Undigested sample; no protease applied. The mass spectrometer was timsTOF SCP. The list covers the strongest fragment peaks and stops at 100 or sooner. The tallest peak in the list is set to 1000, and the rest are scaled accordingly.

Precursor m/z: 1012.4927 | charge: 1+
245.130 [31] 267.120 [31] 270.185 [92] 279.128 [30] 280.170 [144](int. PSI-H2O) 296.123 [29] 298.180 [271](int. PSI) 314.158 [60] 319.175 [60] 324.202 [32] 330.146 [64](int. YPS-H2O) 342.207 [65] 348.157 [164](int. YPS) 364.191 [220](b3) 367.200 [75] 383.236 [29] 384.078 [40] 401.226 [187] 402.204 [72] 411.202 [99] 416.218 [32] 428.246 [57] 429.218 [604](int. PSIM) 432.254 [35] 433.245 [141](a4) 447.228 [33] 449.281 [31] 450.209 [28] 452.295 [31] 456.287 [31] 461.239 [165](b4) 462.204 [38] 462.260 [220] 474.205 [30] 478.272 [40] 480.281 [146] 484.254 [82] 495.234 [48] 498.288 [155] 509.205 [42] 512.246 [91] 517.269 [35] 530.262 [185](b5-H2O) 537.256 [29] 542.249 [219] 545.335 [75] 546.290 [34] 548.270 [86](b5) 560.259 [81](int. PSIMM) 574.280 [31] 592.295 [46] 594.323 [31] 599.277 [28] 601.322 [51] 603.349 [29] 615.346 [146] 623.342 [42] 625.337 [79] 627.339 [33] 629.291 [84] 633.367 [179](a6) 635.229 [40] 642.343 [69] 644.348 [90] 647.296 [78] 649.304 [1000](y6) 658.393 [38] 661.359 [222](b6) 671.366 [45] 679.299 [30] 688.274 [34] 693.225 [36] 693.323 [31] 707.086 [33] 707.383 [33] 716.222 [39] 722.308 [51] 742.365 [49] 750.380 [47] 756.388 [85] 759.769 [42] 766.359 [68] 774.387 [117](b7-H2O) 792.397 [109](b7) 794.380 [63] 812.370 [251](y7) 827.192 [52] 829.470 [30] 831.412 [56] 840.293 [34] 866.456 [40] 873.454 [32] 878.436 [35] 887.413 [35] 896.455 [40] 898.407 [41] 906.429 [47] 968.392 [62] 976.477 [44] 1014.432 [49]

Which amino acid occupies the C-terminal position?
Residue: alanine (A).

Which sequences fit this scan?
{"SLYPSIMMA": 0.99}